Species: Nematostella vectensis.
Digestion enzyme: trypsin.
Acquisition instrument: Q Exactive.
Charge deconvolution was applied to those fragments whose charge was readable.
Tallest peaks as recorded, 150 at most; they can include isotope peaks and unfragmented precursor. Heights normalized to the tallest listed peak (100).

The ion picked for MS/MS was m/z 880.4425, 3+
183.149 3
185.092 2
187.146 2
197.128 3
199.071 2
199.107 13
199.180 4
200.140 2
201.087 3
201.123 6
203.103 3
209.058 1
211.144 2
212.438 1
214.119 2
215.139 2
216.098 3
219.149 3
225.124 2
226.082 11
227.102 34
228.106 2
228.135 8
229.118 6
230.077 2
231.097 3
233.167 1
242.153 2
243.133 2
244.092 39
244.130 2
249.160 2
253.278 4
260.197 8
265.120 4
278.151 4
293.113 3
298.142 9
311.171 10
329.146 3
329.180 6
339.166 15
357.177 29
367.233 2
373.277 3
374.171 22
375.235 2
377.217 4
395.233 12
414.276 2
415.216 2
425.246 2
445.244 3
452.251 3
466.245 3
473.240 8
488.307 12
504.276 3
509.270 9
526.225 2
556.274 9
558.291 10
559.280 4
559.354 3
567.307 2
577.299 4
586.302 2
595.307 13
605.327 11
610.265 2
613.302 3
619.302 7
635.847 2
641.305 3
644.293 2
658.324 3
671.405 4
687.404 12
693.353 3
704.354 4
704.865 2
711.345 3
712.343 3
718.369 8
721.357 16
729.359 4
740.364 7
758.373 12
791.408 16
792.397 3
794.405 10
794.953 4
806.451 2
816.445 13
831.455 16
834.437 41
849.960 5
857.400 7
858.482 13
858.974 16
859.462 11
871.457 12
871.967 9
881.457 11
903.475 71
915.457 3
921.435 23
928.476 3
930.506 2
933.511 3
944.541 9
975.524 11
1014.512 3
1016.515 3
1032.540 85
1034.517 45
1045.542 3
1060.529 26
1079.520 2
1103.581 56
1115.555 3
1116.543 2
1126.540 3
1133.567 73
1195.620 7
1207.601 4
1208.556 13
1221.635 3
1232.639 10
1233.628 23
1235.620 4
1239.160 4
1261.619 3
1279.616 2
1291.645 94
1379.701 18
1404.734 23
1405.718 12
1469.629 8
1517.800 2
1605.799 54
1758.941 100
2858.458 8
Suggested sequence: EAPPTVYYIPEFVTESEQADLLK
P(correct): 99%
Mods: none
Formula: C122H183N25O40
Mass error: +0.1 ppm
Cleavages seen: 15 of 22
Organism: Nematostella vectensis
Neutral mass: 2638.306 Da
Residues whose order the peaks leave open: E1-A2, P4-V6, P10-E11, T14-E15, Q18-A19, L22-K23
Annotated peaks:
187.146	y3^2
201.087	b2
260.197	y2
298.142	b3
329.146	internal-EQA
373.277	y3
374.171	internal-PEF
473.240	internal-PEFV
488.307	y4
558.291	internal-PPTVY
577.299	b6-H2O
595.307	b6
687.404	y6
721.357	internal-PPTVYY
740.364	b7-H2O
758.373	b7
794.405	y14-H2O^2
816.445	y7
903.475	y8
921.435	b8
1014.512	y9-H2O
1016.515	b9-H2O
1034.517	b9
1115.555	y10-H2O
1116.543	y10-NH3
1133.567	y10
1232.639	y11
1379.701	y12
1605.799	y14